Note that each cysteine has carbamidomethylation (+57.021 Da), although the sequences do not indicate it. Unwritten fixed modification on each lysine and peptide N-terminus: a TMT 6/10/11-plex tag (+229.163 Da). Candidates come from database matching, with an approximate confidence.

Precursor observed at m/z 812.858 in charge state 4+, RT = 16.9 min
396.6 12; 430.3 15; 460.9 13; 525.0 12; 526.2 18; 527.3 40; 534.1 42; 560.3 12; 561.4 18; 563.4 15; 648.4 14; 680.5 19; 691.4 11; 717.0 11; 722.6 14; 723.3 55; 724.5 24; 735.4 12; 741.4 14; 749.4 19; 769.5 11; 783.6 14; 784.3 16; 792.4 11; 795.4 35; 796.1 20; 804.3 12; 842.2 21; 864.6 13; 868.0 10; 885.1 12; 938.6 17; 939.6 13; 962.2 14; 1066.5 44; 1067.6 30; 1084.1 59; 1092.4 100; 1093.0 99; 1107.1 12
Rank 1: QS(+27.99)SYSQQPYNNQGQQQNM(+15.99)ESSGSQGGR (prob. 20%); else QSS(+27.99)YSQQPYNNQGQQQNM(+15.99)ESSGSQGGR (prob. 20%); else none of these (prob. 60%)
Localization is not certain.
Neutral mass: 3247.403 Da
Annotation under the best match: y6 = 561.4, y7 = 648.4, y8 = 735.4, y11(2+) = 563.4, y13(2+) = 691.4, y15(2+) = 784.3, y18(2+) = 962.2, y20(2+) = 1092.4, b3 = 560.3, b4 = 723.3, b6 = 938.6, b7 = 1066.5, b5-H2O = 792.4, b4+i = 724.5, b7+i = 1067.6

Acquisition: The sample is from Homo sapiens. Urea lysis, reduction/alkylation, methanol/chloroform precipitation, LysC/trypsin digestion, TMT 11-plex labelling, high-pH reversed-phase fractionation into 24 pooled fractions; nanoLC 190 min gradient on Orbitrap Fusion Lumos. Recorded for this sample: run type: fraction series; strain: Jurkat; material: cells; health: T-cell acute lymphoblastic leukemia cell line; time: 4 hours; tmt channels: vehicle (DMSO) x3, ALV1 1 µM, ALV2 1 µM; fraction: 22. Cleavage enzyme: trypsin. Fragmentation was carried out by CID, with Orbitrap Fusion Lumos as the instrument. MS2 resolution: low (0.5 m/z tolerance).